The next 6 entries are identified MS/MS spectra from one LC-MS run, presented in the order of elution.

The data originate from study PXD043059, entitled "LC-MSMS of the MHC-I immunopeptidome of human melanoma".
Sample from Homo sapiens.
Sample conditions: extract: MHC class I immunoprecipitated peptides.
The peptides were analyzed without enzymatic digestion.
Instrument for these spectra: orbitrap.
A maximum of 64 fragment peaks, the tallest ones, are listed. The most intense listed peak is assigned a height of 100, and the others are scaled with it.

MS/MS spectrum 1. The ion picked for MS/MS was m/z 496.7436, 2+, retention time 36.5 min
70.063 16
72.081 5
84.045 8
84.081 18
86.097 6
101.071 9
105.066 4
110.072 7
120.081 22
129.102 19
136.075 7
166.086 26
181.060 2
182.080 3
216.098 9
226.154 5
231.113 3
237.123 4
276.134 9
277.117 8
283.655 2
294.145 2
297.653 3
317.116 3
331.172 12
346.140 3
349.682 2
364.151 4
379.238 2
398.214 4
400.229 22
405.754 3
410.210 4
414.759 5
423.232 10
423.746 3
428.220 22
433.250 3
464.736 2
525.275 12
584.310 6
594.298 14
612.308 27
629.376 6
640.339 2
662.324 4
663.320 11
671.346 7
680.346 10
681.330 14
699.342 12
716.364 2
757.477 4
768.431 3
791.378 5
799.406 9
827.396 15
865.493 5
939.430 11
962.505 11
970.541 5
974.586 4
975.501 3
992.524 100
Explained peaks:
166.086,y1 +F
294.145,y2 +Q
331.172,b3 +RSS
428.220,b4 +P
525.275,b5 +P
612.308,b6 +S
699.342,b7 +S
827.396,b8 +Q
276.134,y2-H2O
277.117,y2-NH3
364.151,y3-NH3
410.210,b4-H2O
594.298,b6-H2O
297.653,b6-H2O 2+
681.330,b7-H2O
400.229,a4
584.310,a6
671.346,a7
799.406,a8
70.063,imm(P)
84.045,imm(Q-NH3)
101.071,imm(Q)
120.081,imm(F)
Best match: RSSPPSSQF (0.99)

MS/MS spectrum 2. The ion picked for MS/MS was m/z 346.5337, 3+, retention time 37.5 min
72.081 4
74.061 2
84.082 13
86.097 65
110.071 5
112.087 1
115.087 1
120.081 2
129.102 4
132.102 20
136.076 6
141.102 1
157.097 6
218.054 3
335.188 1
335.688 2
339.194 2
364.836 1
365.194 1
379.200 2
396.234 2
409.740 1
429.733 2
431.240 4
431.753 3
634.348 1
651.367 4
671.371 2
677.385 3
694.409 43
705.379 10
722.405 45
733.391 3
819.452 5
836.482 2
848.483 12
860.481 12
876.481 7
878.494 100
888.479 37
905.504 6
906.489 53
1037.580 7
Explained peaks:
132.102,y1 +L
651.367,b6
722.405,b7 +A
819.452,b8 +P
906.489,b9 +S
705.379,b7-NH3
888.479,b9-H2O
157.097,a2
694.409,a7
878.494,a9
1037.580,parent
86.097,imm(L/I)
112.087,imm(R-NH3)
Best match: SPRRPGAPSL (0.90)

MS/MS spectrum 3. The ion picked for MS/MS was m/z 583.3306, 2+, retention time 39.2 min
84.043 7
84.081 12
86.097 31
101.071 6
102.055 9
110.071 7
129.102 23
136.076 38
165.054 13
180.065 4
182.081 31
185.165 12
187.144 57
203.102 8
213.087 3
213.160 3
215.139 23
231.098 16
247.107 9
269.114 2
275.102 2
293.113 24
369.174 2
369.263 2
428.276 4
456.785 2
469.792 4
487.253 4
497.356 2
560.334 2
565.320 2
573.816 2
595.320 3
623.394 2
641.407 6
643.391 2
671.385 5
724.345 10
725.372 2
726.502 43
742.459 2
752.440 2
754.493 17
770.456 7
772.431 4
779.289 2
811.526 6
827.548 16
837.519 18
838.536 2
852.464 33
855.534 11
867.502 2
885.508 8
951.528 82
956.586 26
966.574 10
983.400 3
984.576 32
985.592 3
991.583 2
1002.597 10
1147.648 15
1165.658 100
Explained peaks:
182.081,y1 +Y
213.160,b2 +VI
369.263,b3 +R
497.356,b4 +K
641.407,b6 +GS
754.493,b7 +I
855.534,b8 +T
428.276,b8 2+
984.576,b9 +E
293.113,y2-H2O
623.394,b6-H2O
837.519,b8-H2O
966.574,b9-H2O
185.165,a2
726.502,a7
827.548,a8
956.586,a9
1165.658,parent
84.043,imm(E-H2O)
84.081,imm(K-NH3)
86.097,imm(L/I)
102.055,imm(E)
136.076,imm(Y)
Best match: VIRKGSITEY (0.99)

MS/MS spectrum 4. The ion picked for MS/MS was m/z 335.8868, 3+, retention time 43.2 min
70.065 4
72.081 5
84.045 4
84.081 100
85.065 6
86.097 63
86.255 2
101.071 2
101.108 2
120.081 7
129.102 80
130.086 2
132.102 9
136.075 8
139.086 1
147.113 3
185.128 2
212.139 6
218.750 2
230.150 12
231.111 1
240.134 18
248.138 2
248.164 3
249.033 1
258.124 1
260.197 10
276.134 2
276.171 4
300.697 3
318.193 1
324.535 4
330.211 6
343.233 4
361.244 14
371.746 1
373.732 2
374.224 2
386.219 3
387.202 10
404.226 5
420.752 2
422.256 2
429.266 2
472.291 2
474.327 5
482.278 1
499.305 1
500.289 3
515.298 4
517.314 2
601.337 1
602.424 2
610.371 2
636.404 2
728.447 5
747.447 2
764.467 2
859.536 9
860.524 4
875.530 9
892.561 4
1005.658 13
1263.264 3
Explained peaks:
132.102,y1 +L
260.197,y2 +K
361.244,y3 +T
474.327,y4 +I
602.424,y5 +K
404.226,b3 +KQF
373.732,b6 2+ +KIT
343.233,y3-H2O
859.536,y7-H2O
860.524,y7-NH3
240.134,b2-NH3
120.081,b2-H2O 2+
386.219,b3-H2O
387.202,b3-NH3
515.298,b4-NH3
728.447,b6-H2O
429.266,b7-NH3 2+
101.108,a1
330.211,parent-NH3 3+
517.314,int QFKI
84.045,imm(Q-NH3)
84.081,imm(K-NH3)
86.097,imm(L/I)
101.071,imm(Q)
Best match: KQFKITKL (0.99)

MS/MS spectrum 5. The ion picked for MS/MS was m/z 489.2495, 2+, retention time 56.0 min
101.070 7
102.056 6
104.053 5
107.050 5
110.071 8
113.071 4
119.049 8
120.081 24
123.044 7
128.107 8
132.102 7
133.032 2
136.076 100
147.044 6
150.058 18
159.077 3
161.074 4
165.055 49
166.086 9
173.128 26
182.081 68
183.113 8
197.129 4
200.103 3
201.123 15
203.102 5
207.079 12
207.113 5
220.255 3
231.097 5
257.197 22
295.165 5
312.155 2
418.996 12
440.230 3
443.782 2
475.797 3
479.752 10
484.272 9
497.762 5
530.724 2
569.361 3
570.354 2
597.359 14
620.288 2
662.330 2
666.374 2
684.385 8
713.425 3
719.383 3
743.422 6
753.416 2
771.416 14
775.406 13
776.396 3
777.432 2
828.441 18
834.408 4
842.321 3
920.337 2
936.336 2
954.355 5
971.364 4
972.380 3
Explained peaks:
150.058,y1 +M
207.079,y2 +G
484.272,b4
597.359,b5 +I
684.385,b6 +S
771.416,b7 +S
828.441,b8 +G
666.374,b6-H2O
753.416,b7-H2O
569.361,a5
743.422,a7
104.053,imm(M)
Best match: RPMVISSGM (0.99)

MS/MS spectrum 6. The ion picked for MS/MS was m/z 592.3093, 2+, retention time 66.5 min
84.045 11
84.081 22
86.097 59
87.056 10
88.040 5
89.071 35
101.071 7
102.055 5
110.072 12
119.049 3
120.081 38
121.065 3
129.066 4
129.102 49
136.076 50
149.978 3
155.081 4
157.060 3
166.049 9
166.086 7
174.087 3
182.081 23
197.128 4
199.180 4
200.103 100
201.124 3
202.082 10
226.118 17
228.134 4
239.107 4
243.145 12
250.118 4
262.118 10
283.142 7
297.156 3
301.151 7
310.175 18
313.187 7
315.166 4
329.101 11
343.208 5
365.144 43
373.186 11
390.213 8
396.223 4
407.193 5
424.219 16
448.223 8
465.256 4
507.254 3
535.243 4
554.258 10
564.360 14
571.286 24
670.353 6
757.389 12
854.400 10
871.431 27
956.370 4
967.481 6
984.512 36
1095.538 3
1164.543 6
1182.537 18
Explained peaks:
182.081,y1 +Y
310.175,y2 +K
424.219,y3 +N
571.286,y4 +F
670.353,y5 +V
757.389,y6 +S
871.431,y7 +N
984.512,y8 +I
200.103,b2 +AQ
313.187,b3 +I
407.193,y3-NH3
554.258,y4-NH3
854.400,y7-NH3
967.481,y8-NH3
1095.538,y9-NH3
174.087,int NS-CO
202.082,int NS
228.134,int IN
243.145,int NK
262.118,int FN
283.142,int NSV-H2O
297.156,int INS-H2O
301.151,int NSV
315.166,int INS
390.213,int FNK
84.045,imm(Q-NH3)
84.081,imm(K-NH3)
86.097,imm(L/I)
87.056,imm(N)
101.071,imm(Q)
120.081,imm(F)
136.076,imm(Y)
Best match: AQINSVFNKY (0.99)